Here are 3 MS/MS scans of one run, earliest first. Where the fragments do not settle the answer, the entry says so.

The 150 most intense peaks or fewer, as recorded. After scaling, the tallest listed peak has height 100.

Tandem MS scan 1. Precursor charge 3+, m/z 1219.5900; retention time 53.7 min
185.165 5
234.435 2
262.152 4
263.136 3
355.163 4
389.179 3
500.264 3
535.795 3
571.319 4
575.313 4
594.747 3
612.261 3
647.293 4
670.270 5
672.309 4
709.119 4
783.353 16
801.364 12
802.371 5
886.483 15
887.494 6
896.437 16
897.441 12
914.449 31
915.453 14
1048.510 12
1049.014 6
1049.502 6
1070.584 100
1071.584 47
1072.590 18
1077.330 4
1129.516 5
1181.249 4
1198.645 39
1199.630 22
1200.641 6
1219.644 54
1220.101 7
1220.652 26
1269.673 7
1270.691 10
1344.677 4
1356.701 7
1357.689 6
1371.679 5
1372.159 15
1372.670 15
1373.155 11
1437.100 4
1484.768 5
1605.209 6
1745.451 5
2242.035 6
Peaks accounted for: 262.152: y2, 575.313: y5, 886.483: y8, 1070.584: y10, 535.795: y10++, 571.319: y11++, 1198.645: y12, 1269.673: y13, 1356.701: y14, 1484.768: y16, 1048.510: y21++, 1371.679: y27++, 801.364: b8, 914.449: b9, 1344.677: b13, 670.270: b7-H2O, 783.353: b8-H2O, 896.437: b9-H2O, 355.163: PEQ internal, 612.261: PEQQE internal, 802.371: b8 M+1, 887.494: y8 M+1, 897.441: b9-H2O M+1, 915.453: b9 M+1, 1049.014: y21++ M+1, 1071.584: y10 M+1, 1072.590: y10 M+2
Peptide matches:
1) EGSLGDELLPLGYSEPEQQEGASAGAPSPTLELASR as its M+1 isotope, 65%
2) EGSLGDELLPLGYSEPEQ[Deamidated]QEGASAGAPSPTLELASR, 10%
3) EGSLGDELLPLGYSEPEQQ[Deamidated]EGASAGAPSPTLELASR, 10%

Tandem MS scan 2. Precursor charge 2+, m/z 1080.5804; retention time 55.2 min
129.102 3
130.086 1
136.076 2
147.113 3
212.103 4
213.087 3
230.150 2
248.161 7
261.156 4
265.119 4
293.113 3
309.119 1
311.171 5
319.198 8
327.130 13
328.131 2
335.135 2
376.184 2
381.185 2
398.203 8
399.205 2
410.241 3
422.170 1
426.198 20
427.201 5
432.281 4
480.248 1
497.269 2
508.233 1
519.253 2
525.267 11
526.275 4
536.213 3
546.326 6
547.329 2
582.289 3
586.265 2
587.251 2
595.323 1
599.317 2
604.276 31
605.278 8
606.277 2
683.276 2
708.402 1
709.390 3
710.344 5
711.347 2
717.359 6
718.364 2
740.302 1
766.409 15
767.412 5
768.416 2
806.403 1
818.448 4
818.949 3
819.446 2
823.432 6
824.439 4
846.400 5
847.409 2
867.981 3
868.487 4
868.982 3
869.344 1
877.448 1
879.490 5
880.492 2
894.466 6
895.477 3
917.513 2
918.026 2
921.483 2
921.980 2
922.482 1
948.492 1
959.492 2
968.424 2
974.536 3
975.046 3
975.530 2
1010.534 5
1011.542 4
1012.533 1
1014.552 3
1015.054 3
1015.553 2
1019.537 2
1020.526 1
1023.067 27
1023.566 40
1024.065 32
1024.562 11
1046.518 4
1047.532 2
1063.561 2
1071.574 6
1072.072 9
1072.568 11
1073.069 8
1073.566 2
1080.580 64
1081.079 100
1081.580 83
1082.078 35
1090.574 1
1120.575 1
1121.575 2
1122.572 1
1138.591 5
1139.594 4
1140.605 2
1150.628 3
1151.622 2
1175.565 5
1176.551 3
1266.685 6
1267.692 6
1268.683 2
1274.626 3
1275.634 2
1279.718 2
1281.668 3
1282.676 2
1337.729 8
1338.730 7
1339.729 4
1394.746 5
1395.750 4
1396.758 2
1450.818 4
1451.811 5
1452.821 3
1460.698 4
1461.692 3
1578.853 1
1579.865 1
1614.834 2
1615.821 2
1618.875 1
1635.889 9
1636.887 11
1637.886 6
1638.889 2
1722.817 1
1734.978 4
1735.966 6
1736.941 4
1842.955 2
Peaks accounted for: 147.113: y1, 248.161: y2, 319.198: y3, 432.281: y4, 546.326: y5, 709.390: y6, 766.409: y7, 879.490: y8, 1010.534: y9, 1138.591: y10, 1266.685: y11, 1337.729: y12, 1450.818: y13, 1635.889: y15, 818.448: y15++, 867.981: y16++, 917.513: y17++, 974.536: y18++, 1023.067: y19++, 213.087: b2, 327.130: b3, 426.198: b4, 525.267: b5, 582.289: b6, 710.344: b7, 823.432: b8, 894.466: b9, 1150.628: b11, 1281.668: b12, 1394.746: b13, 1614.834: b15, 921.483: b17++, 129.102: y1-H2O, 130.086: y1-NH3, 230.150: y2-H2O, 1120.575: y10-H2O, 1121.575: y10-NH3, 1618.875: y15-NH3, 1014.552: y19-NH3++, 309.119: b3-H2O, 806.403: b8-NH3, 877.448: b9-NH3, 948.492: b18-NH3++, 398.203: a4, 497.269: a5, 1071.574: p-H2O++, 1072.072: p-NH3++, 1080.580: p++, 212.103: PN internal, 311.171: PNV internal, 335.135: GYN internal, 410.241: PNVV internal, 595.323: PNVVGQ internal, 136.076: imm(Y), 328.131: b3 M+1, 399.205: a4 M+1, 427.201: b4 M+1, 526.275: b5 M+1, 547.329: y5 M+1, 711.347: b7 M+1, 767.412: y7 M+1, 768.416: y7 M+2, 818.949: y15++ M+1, 819.446: y15++ M+2, 824.439: b8 M+1, 868.487: y16++ M+1, 868.982: y16++ M+2, 880.492: y8 M+1, 921.980: b17++ M+1, 922.482: b17++ M+2, 975.046: y18++ M+1, 1011.542: y9 M+1, 1015.054: y19-NH3++ M+1, 1015.553: y19-NH3++ M+2, 1023.566: y19++ M+1, 1024.065: y19++ M+2, 1024.562: y19++ M+3, 1072.568: p-NH3++ M+1, 1073.069: p-NH3++ M+2, 1073.566: p-NH3++ M+3, 1081.079: p++ M+1, 1081.580: p++ M+2, 1082.078: p++ M+3, 1122.572: y10-NH3 M+1, 1139.594: y10 M+1, 1140.605: y10 M+2, 1151.622: b11 M+1, 1267.692: y11 M+1, 1282.676: b12 M+1, 1338.730: y12 M+1, 1339.729: y12 M+2, 1395.750: b13 M+1, 1396.758: b13 M+2, 1451.811: y13 M+1, 1452.821: y13 M+2, 1636.887: y15 M+1, 1637.886: y15 M+2, 1638.889: y15 M+3
Peptide matches:
1) DPNVVGQLAKQMIGYNLATK, 99%

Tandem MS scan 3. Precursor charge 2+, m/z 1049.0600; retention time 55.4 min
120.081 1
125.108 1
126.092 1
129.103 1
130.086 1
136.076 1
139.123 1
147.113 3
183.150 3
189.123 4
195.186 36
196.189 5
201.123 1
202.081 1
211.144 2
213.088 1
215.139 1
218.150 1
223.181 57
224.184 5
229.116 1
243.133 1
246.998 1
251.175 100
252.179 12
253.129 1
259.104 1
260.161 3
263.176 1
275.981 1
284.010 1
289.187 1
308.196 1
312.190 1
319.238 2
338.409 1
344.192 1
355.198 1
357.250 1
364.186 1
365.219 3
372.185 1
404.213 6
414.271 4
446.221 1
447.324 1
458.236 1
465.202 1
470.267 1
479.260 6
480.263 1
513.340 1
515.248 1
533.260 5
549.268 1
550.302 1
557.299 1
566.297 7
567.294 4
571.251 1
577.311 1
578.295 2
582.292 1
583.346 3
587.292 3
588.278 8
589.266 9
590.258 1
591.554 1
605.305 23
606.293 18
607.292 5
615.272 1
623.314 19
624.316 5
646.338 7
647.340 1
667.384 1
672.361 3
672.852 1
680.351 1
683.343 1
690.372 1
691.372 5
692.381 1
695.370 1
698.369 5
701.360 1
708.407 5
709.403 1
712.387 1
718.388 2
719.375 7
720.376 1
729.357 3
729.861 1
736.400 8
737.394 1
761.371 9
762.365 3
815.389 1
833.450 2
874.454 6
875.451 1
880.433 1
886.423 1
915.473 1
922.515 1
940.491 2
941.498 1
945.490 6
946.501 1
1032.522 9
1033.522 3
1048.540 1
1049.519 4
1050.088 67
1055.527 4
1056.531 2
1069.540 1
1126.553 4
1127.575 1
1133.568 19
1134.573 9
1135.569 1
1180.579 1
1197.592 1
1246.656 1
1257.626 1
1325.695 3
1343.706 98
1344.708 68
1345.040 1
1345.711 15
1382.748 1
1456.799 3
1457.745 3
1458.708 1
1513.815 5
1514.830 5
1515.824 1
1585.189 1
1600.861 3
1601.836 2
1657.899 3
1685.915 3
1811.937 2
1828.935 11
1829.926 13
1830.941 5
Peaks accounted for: 147.113: y1, 218.150: y2, 289.187: y3, 404.213: y4, 533.260: y5, 646.338: y6, 761.371: y7, 874.454: y8, 945.490: y9, 1032.522: y10, 1133.568: y11, 1246.656: y12, 1343.706: y13, 672.361: y13++, 1456.799: y14, 1513.815: y15, 1600.861: y16, 1828.935: y18, 129.103: y1-H2O, 130.086: y1-NH3, 201.123: y2-NH3, 515.248: y5-H2O, 1325.695: y13-H2O, 251.175: b2-H2O, 365.219: b3-H2O, 479.260: b4-H2O, 566.297: b5-H2O, 623.314: b6-H2O, 736.400: b7-H2O, 737.394: b7-NH3, 833.450: b8-H2O, 183.150: LP-CO internal, 202.081: NS internal, 211.144: LP internal, 215.139: IT internal, 243.133: LE internal, 259.104: NSG internal, 312.190: PIT internal, 355.198: SGLP internal, 583.346: PITSAI internal, 252.179: b2-H2O M+1, 480.263: b4-H2O M+1, 624.316: b6-H2O M+1, 647.340: y6 M+1, 875.451: y8 M+1, 946.501: y9 M+1, 1033.522: y10 M+1, 1134.573: y11 M+1, 1135.569: y11 M+2, 1344.708: y13 M+1, 1345.711: y13 M+2, 1514.830: y15 M+1, 1515.824: y15 M+2, 1829.926: y18 M+1, 1830.941: y18 M+2
Peptide matches:
1) [Acetyl]-ILNNSGLPITSAIDLEDAAK, 99%

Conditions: The sample was prepared from Homo sapiens. Protein cleavage by trypsin. Fragmentation mode: HCD.